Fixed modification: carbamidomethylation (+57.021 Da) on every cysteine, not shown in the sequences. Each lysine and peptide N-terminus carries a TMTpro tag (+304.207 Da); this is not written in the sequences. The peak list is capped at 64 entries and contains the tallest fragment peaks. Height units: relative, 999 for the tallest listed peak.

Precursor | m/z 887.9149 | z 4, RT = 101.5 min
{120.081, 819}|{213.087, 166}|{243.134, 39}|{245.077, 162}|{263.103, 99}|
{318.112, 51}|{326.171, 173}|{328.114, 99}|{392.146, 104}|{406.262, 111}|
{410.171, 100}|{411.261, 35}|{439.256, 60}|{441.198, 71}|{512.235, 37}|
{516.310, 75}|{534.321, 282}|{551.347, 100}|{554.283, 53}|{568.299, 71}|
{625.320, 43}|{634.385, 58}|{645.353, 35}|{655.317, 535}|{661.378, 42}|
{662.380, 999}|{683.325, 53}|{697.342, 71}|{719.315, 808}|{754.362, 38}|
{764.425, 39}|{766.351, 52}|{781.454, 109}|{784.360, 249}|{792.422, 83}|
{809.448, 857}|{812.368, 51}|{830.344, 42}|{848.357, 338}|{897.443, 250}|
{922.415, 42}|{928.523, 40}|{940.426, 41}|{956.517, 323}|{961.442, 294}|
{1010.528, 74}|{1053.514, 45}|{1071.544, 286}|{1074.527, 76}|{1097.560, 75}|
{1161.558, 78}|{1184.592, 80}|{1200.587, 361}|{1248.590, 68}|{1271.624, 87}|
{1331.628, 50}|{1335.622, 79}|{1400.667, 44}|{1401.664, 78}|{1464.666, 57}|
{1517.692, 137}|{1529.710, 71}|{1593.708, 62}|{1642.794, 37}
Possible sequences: {"TQQFFDEMADPDLLEESSSLLEPNEM[+15.9949]GR": "firm, 99%"}
Molecular formula: C145[13C]7H235N35[15N]2O56S2
Precursor mass error: +0.3 ppm
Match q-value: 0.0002
Protein match: V-type proton ATPase 116 kDa subunit a 1 (Atp6v0a1, P25286)
Neutral mass: 3547.630 Da
Order not fixed by the main ion series: A9-D10, P11-L14, P23-R28
Annotated peaks:
120.081 Imm-F
213.087 internal-DP
243.134 internal-LE
245.077 internal-DE
263.103 internal-FD
318.112 internal-MAD
326.171 internal-PDL
328.114 internal-DPD
392.146 internal-FDE
406.262 b1
410.171 internal-FFD
439.256 internal-PDLL
441.198 internal-DPDL
516.310 b2-18
534.321 b2
568.299 internal-PDLLE
634.385 a3
645.353 b3-17
655.317 y6-64
662.380 b3
697.342 internal-PDLLEE
719.315 y6
781.454 a4
784.360 y7-64
792.422 b4-17
809.448 b4
830.344 y7-18
848.357 y7
897.443 y8-64
928.523 a5
956.517 b5
961.442 y8
1010.528 y9-64
1071.544 b6
1074.527 y9
1097.560 y10-64
1161.558 y10
1184.592 y11-64
1200.587 b7
1248.590 y11
1271.624 y12-64
1331.628 b8
1335.622 y12
1400.667 y13-64
1464.666 y13
1517.692 b10
1529.710 y14-64
1593.708 y14
1642.794 y15-64

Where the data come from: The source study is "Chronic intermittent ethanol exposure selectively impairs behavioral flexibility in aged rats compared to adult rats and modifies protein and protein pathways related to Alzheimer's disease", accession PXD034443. Species sampled: Rattus norvegicus. Recorded for this sample: material: hippocampus; time: young adult (8 weeks old at start); tmt mix: ethanol gavage and water gavage rats; fraction: 11. Peptides were generated by digestion with trypsin. Data acquired on Q Exactive HF.